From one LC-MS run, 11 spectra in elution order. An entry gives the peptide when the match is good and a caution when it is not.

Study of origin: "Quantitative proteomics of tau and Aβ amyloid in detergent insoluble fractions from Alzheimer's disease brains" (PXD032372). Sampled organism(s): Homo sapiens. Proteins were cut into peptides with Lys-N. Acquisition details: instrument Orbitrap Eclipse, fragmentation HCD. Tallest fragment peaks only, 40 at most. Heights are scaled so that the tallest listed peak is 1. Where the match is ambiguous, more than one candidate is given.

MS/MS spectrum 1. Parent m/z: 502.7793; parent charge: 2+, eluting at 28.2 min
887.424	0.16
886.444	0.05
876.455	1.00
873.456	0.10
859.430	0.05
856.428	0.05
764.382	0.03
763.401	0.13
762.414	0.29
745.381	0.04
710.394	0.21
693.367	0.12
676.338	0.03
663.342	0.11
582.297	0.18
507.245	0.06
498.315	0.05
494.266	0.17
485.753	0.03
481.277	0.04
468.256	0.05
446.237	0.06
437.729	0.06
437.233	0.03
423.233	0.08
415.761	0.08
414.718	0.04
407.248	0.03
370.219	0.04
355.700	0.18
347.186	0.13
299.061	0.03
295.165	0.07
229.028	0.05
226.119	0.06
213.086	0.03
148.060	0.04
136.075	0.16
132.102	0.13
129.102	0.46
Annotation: 132.102 = y1 +L, 295.165 = y2 +Y, 507.245 = y4 +PD, 663.342 = y5 +R, 762.414 = y6 +V, 876.455 = y7 +N, 498.315 = b4, 710.394 = b6 +PD, 355.700 = b6 2+, 873.456 = b7 +Y, 437.233 = b7 2+, 745.381 = y6-NH3, 859.430 = y7-NH3, 226.119 = b2-NH3, 693.367 = b6-NH3, 347.186 = b6-NH3 2+, 856.428 = b7-NH3, 494.266 = precursor-NH3 2+, 213.086 = int(PD), 370.219 = int(NVR), 468.256 = int(VRPD), 136.075 = imm Y
Proposed peptide: KNVRPDYL, probability 0.99

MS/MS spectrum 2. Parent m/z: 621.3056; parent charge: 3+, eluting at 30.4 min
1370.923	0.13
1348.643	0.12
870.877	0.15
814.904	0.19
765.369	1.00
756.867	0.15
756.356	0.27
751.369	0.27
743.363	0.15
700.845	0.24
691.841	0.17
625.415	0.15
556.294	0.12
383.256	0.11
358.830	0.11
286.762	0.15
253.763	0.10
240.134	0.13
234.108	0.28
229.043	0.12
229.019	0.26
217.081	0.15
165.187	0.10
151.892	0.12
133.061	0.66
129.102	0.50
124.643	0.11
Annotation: 133.061 = y1 +N, 234.108 = y2 +T, 700.845 = b12 2+, 765.369 = b13 2+ +E, 814.904 = b14 2+ +V, 217.081 = y2-NH3, 691.841 = b12-H2O 2+, 756.356 = b13-H2O 2+, 756.867 = b13-NH3 2+
Proposed peptide: KLEESHNRFSATEVTN, probability 0.90

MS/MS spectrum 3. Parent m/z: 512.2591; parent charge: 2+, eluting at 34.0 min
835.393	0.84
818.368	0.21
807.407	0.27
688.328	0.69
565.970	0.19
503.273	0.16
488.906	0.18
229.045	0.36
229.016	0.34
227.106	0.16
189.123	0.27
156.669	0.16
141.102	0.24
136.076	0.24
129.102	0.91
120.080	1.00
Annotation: 189.123 = y2 +LG, 688.328 = b7, 835.393 = b8 +F, 818.368 = b8-NH3, 120.080 = imm F
Proposed peptide: KTAGNSEFLG, probability 0.60

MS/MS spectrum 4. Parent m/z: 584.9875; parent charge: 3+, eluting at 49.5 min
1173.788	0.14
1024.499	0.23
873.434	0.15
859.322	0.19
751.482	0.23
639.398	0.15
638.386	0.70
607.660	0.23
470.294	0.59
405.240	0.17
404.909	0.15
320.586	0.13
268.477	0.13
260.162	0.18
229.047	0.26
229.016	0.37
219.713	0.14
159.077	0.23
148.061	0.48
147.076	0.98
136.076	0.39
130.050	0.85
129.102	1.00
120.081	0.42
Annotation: 147.076 = y1 +Q, 260.162 = y2 +I, 873.434 = y7, 470.294 = b4, 638.386 = b6 +PA, 751.482 = b7 +L, 130.050 = y1-NH3
Proposed peptide: KEVLPALENNKEQIQ, probability 0.90

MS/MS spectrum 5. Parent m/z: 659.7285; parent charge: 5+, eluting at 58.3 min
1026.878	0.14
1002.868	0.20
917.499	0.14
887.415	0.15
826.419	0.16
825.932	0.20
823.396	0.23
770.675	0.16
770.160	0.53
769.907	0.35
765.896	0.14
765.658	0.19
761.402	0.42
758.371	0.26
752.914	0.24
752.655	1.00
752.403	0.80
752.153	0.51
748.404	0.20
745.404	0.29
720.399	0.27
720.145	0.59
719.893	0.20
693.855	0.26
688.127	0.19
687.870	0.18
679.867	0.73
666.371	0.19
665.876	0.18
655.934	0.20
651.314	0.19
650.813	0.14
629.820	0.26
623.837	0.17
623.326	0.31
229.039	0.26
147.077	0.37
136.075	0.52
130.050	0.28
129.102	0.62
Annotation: 629.820 = y11 2+, 693.855 = y12 2+ +Q, 758.371 = y13 2+ +E, 887.415 = y15 2+ +EE, 623.326 = b13 2+, 679.867 = b14 2+ +L, 761.402 = b15 2+ +Y, 825.932 = b16 2+ +E, 752.403 = b15-H2O 2+, 136.075 = imm Y
Proposed peptide: KRAGTTGSARGMALYEEEQVERVGDIEERG, probability 0.60

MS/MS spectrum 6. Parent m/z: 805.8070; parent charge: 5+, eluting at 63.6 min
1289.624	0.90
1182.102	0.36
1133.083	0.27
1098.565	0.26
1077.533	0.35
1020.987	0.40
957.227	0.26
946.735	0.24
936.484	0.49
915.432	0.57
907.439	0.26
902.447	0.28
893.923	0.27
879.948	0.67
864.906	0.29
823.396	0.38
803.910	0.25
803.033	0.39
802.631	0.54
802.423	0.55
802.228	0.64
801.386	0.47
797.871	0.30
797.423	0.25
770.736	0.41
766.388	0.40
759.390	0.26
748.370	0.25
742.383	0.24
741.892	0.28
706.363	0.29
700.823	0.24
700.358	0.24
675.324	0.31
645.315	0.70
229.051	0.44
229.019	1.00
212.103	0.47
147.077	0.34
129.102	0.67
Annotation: 1289.624 = y12, 645.315 = y12 2+, 823.396 = y15 2+ +DIQ, 879.948 = y16 2+ +L, 936.484 = y17 2+ +I, 700.358 = y19 3+ +NI, 1098.565 = y20 2+ +P, 766.388 = y21 3+ +T, 864.906 = b16 2+, 915.432 = b17 2+ +T, 1020.987 = b19 2+ +PN, 1077.533 = b20 2+ +I, 129.102 = y1-H2O, 700.823 = y13-NH3 2+, 1182.102 = b22-NH3 2+, 212.103 = int(PGG)
Proposed peptide: KEAIAEHAKDTGEGYQTPNIILDIQPGGNHVIEDSHK, probability 0.60

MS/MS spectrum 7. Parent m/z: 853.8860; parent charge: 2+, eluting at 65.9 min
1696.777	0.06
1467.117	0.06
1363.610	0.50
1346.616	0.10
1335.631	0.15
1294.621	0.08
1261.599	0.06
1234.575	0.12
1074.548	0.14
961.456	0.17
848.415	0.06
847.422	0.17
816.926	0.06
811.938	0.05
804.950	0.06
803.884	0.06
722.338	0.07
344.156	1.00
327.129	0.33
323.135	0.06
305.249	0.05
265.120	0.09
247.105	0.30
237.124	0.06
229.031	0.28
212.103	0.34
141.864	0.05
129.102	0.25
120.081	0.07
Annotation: 247.105 = y2 +NN, 344.156 = y3 +P, 847.422 = b8, 961.456 = b9 +N, 1074.548 = b10 +L, 1234.575 = b11 +C[Carbamidomethyl], 1363.610 = b12 +E, 327.129 = y3-NH3, 1346.616 = b12-NH3, 722.338 = b13-NH3 2+, 212.103 = int(PN)
Proposed peptide: KLC[Carbamidomethyl]MGSGLNLC[Carbamidomethyl]EPNN, probability 0.90

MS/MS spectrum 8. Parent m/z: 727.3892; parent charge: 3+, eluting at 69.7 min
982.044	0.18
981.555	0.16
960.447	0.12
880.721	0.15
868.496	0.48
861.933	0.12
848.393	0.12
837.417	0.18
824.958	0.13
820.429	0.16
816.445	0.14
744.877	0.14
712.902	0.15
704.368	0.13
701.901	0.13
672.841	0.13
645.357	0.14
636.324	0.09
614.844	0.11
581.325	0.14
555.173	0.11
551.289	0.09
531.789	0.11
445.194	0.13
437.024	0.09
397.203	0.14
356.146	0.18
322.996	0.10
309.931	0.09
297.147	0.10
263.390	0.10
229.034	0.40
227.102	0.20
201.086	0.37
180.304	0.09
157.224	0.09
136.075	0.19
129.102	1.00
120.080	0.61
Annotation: 445.194 = y4, 820.429 = b8, 531.789 = b11 2+ +KGG, 581.325 = b12 2+ +V, 645.357 = b13 2+ +K, 701.901 = b14 2+ +I, 868.496 = b17 2+ +VFS, 981.555 = b19 2+ +PE, 201.086 = y2-H2O, 551.289 = y10-NH3 2+, 356.146 = int(PEE), 120.080 = imm F
Proposed peptide: KGTFESGLKGGVKIVFSPEEA, probability 0.90

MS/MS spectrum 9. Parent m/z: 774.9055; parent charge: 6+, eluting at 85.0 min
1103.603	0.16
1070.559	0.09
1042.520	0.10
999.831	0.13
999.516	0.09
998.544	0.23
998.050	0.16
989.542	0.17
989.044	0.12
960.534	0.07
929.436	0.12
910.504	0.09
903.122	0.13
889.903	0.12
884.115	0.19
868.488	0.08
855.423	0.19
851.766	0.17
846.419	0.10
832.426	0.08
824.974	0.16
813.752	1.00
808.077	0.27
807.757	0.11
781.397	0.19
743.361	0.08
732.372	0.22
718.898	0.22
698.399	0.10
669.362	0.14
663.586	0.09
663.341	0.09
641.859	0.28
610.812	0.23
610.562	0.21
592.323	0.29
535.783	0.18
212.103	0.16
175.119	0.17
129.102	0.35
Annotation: 175.119 = y1 +R, 832.426 = y12 2+, 732.372 = y17 3+, 781.397 = y18 3+ +F, 813.752 = y19 3+ +P, 851.766 = y20 3+ +N, 884.115 = y21 3+ +P, 903.122 = y22 3+ +G, 1103.603 = b9, 669.362 = b11 2+ +PH, 718.898 = b12 2+ +V, 824.974 = b14 2+ +IV, 868.488 = b15 2+ +S, 998.050 = b18 2+ +TTG, 989.542 = y7-H2O, 592.323 = b10-NH3 2+, 910.504 = b16-NH3 2+, 960.534 = b17-H2O 2+, 989.044 = b18-H2O 2+, 212.103 = int(PN), 998.544 = b18 2+ 13C
Proposed peptide: KAIIEKEYQPHVIVSTTGPNPFTTLTDRELEEYRREVER, probability 0.90

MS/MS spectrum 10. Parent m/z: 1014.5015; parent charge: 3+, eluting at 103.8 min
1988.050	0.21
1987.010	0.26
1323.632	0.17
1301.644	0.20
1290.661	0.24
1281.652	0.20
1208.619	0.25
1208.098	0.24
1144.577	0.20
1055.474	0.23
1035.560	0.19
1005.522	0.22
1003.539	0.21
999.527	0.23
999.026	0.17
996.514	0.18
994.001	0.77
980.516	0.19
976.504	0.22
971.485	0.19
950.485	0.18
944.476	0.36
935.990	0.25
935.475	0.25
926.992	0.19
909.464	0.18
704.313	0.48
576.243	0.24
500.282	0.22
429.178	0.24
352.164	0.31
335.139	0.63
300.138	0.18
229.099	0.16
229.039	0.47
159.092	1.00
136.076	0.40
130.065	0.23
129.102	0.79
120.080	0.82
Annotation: 352.164 = y2 +WF, 1055.474 = y8, 500.282 = b5, 944.476 = b19 2+, 1987.010 = b20 +V, 994.001 = b20 2+, 1208.098 = b24 2+, 1281.652 = b25 2+ +F, 935.475 = b19-H2O 2+, 300.138 = int(PMA), 429.178 = int(PMAE), 576.243 = int(PMAEF), 120.080 = imm F, 159.092 = imm W
Proposed peptide: KNTGVSVGQKGILSC[Carbamidomethyl]EASAVPMAEFQWF, probability 0.60

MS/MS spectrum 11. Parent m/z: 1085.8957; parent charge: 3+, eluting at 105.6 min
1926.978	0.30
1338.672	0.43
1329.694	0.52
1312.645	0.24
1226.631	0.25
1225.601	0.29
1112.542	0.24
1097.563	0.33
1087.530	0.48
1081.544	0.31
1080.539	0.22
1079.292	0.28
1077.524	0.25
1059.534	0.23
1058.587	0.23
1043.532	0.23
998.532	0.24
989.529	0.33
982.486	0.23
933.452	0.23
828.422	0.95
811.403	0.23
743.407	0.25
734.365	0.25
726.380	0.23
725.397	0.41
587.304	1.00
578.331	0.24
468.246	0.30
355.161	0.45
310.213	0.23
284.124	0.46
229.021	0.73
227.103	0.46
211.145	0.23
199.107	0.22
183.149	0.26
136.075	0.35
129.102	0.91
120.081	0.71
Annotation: 587.304 = y6, 734.365 = y7 +F, 1329.694 = y13, 828.422 = b7, 982.486 = b9 +GP, 1225.601 = b12 +EGG, 1338.672 = b13 +I, 726.380 = b14 2+ +L, 1926.978 = b19, 120.081 = b2-H2O 2+, 811.403 = b7-NH3, 284.124 = int(GPE), 310.213 = int(VPL), 355.161 = int(PEGA), 468.246 = int(PEGAL)
Proposed peptide: KQESNQIGPEGGILSSTTVPLVQASFPEGALT, probability 0.90